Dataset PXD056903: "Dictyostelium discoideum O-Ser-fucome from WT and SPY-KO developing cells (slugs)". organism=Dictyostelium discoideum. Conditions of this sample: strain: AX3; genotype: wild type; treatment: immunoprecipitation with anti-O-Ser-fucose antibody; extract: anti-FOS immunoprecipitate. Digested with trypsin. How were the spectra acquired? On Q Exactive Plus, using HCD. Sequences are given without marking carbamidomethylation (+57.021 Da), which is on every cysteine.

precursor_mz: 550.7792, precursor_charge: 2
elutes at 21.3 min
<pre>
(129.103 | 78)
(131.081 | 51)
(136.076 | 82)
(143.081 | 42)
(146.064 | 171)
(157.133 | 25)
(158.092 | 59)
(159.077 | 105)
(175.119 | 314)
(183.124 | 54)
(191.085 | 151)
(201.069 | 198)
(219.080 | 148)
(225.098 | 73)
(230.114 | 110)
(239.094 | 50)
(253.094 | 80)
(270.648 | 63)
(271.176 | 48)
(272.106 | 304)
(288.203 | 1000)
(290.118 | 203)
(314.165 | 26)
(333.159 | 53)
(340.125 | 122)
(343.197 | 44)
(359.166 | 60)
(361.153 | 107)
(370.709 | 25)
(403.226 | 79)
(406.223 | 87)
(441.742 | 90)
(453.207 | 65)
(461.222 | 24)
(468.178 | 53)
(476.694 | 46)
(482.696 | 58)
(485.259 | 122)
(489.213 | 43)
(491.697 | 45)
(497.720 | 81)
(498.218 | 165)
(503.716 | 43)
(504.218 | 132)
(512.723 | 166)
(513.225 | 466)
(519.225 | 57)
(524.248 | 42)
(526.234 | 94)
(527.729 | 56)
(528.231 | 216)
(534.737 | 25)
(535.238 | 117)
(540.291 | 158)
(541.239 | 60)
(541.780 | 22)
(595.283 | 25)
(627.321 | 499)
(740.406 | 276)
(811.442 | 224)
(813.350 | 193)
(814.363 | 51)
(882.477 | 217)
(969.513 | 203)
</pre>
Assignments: y1 +R = 175.119, y2 +L = 288.203, y3 +D = 403.226, y4 +H = 540.291, y5 +S = 627.321, y5++ = 314.165, y6 +L = 740.406, y6++ = 370.709, y7 +A = 811.442, y7++ = 406.223, y8 +A = 882.477, y8++ = 441.742, y9 +S = 969.513, y9++ = 485.259, b2 +MS = 219.080, b3 +A = 290.118, b4 +A = 361.153, b8 = 813.350, y1-NH3 = 158.092, y2-NH3 = 271.176, b2-H2O = 201.069, b3-H2O = 272.106, a2 = 191.085, a4 = 333.159, precursor-H2O++ = 541.780, int SA-CO = 131.081, int AA = 143.081, int SA = 159.077, int SH = 225.098, int SAA = 230.114, int HD = 253.094, int SHD = 340.125, int SAAL = 343.197, int LSHD = 453.207
Proposed sequence: MSAALSHDLR (very strong, 99%)
Calculated mass: 1099.5444 Da
Precursor mass error: -0.5 ppm
Explained intensity: 67%
Protein match: Large ribosomal subunit protein uL24 (rpl26, Q54QM8)
Location: 30-39
Protein's organism: Dictyostelium discoideum
Precursor neutral mass: 1099.544 Da